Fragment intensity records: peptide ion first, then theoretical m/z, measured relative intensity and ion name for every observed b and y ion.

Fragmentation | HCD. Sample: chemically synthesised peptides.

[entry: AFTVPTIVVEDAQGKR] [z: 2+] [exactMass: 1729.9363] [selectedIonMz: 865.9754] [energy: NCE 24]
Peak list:
(1312.722,1.000) = y12,
(656.865,0.875) = y12++,
(320.160,0.373) = b3,
(1001.537,0.205) = y9,
(902.469,0.131) = y8,
(419.229,0.127) = b4,
(706.399,0.109) = y13++,
(756.923,0.093) = y14++,
(803.401,0.084) = y7,
(559.331,0.070) = y5,
(219.113,0.067) = b2,
(175.119,0.054) = y1,
(1215.669,0.045) = y11,
(674.358,0.036) = y6,
(1114.621,0.034) = y10,
(360.235,0.027) = y3,
(1411.790,0.023) = y13,
(830.457,0.022) = y15++,
(730.413,0.019) = b7,
(557.814,0.017) = y10++,
(488.294,0.016) = y4,
(1172.620,0.013) = b11
END

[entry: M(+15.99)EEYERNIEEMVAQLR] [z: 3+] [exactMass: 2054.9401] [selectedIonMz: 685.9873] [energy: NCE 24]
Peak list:
(487.299,1.000) = y4,
(670.277,0.956) = b10++,
(586.367,0.740) = y5,
(890.438,0.708) = y14++,
(846.450,0.589) = y7,
(825.917,0.501) = y13++,
(605.756,0.466) = b9++,
(717.408,0.465) = y6,
(975.493,0.421) = y8,
(541.235,0.347) = b8++,
(277.085,0.289) = b2,
(416.262,0.271) = y3,
(735.797,0.235) = b11++,
(484.693,0.221) = b7++,
(406.128,0.216) = b3,
(175.119,0.161) = y1,
(744.385,0.154) = y12++,
(954.960,0.147) = y15++,
(785.332,0.140) = b12++,
(968.378,0.138) = b7,
(1081.462,0.115) = b8,
(1339.547,0.107) = b10,
(1210.505,0.104) = b9,
(679.864,0.082) = y11++,
(359.207,0.073) = y6++,
(569.191,0.051) = b4,
(423.729,0.040) = y7++
END

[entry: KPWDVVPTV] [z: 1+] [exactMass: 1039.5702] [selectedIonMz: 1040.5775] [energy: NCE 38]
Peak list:
(626.330,1.000) = b5,
(412.234,0.735) = b3,
(527.261,0.692) = b4,
(226.155,0.682) = b2,
(725.398,0.447) = b6,
(316.187,0.232) = y3,
(219.134,0.080) = y2
END

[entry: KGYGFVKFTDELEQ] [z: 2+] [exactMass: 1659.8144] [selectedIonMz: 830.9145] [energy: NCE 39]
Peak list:
(147.076,1.000) = y1,
(652.345,0.695) = b6,
(553.277,0.468) = b5,
(780.440,0.202) = b7,
(349.187,0.156) = b3,
(186.124,0.127) = b2,
(406.208,0.104) = b4,
(276.119,0.094) = y2,
(572.295,0.087) = b10++,
(927.509,0.086) = b8,
(1143.583,0.078) = b10,
(514.782,0.064) = b9++,
(1272.626,0.055) = b11,
(1028.556,0.048) = b9,
(1108.552,0.041) = y9,
(389.203,0.034) = y3
END

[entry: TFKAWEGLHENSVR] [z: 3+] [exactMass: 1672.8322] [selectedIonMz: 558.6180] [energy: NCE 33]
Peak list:
(649.318,1.000) = y11++,
(713.365,0.793) = y12++,
(604.305,0.635) = y5,
(613.799,0.563) = y10++,
(371.186,0.539) = y6++,
(741.364,0.530) = y6,
(911.469,0.365) = y8,
(456.238,0.308) = y8++,
(475.262,0.304) = y4,
(1040.512,0.249) = y9,
(520.760,0.238) = y9++,
(175.119,0.222) = y1,
(249.123,0.144) = b2,
(448.255,0.133) = b4,
(159.092,0.097) = immonium W,
(854.448,0.076) = y7,
(361.219,0.070) = y3,
(1226.591,0.069) = y10,
(1297.628,0.062) = y11,
(427.728,0.039) = y7++,
(377.218,0.038) = b3,
(274.187,0.034) = y2,
(820.399,0.032) = b7,
(786.900,0.031) = y13++,
(535.775,0.031) = b9++,
(933.483,0.029) = b8,
(634.335,0.027) = b5,
(763.377,0.021) = b6,
(700.833,0.013) = b12++,
(410.703,0.010) = b7++,
(600.296,0.009) = b10++,
(302.656,0.006) = y5++
END

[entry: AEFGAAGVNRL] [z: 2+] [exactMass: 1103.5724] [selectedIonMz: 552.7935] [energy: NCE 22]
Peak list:
(452.754,1.000) = y9++,
(558.336,0.511) = y5,
(201.087,0.448) = b2,
(629.373,0.382) = y6,
(757.432,0.260) = y8,
(476.214,0.213) = b5,
(904.500,0.198) = y9,
(547.251,0.181) = b6,
(402.246,0.164) = y3,
(348.155,0.145) = b3,
(700.410,0.105) = y7,
(487.246,0.103) = b10++,
(405.177,0.091) = b4,
(501.314,0.079) = y4,
(517.275,0.038) = y10++,
(604.273,0.031) = b7,
(703.341,0.031) = b8,
(288.203,0.022) = y2,
(350.709,0.018) = y7++,
(379.219,0.008) = y8++,
(132.102,0.006) = y1,
(817.384,0.004) = b9,
(315.190,0.003) = y6++,
(973.485,0.002) = b10,
(1033.542,0.002) = y10
END

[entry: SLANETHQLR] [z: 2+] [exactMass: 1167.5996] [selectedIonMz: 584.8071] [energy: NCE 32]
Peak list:
(968.491,1.000) = y8,
(484.749,0.948) = y8++,
(201.123,0.862) = b2,
(897.454,0.688) = y7,
(654.368,0.686) = y5,
(553.320,0.494) = y4,
(783.411,0.404) = y6,
(449.230,0.346) = y7++,
(416.262,0.275) = y3,
(175.119,0.212) = y1,
(272.160,0.179) = b3,
(541.291,0.168) = y9++,
(288.203,0.166) = y2,
(515.246,0.076) = b5,
(881.411,0.069) = b8,
(327.688,0.067) = y5++,
(392.209,0.052) = y6++,
(386.203,0.050) = b4,
(753.353,0.028) = b7,
(994.495,0.025) = b9,
(441.209,0.024) = b8++,
(616.294,0.013) = b6
END

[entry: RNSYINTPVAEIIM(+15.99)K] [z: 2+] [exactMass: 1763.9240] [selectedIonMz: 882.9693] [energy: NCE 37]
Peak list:
(1245.622,1.000) = b11,
(849.421,0.658) = b7,
(294.148,0.453) = y2,
(147.113,0.306) = y1,
(1358.706,0.293) = b12,
(1045.542,0.280) = b9,
(1017.565,0.210) = y9,
(523.275,0.209) = b9++,
(1116.580,0.206) = b10,
(748.374,0.202) = b6,
(425.214,0.166) = b7++,
(407.232,0.158) = y3,
(634.331,0.153) = b5,
(558.793,0.116) = b10++,
(473.741,0.069) = b8++,
(623.315,0.065) = b11++,
(1471.790,0.059) = b13,
(521.247,0.048) = b4,
(271.151,0.047) = b2
END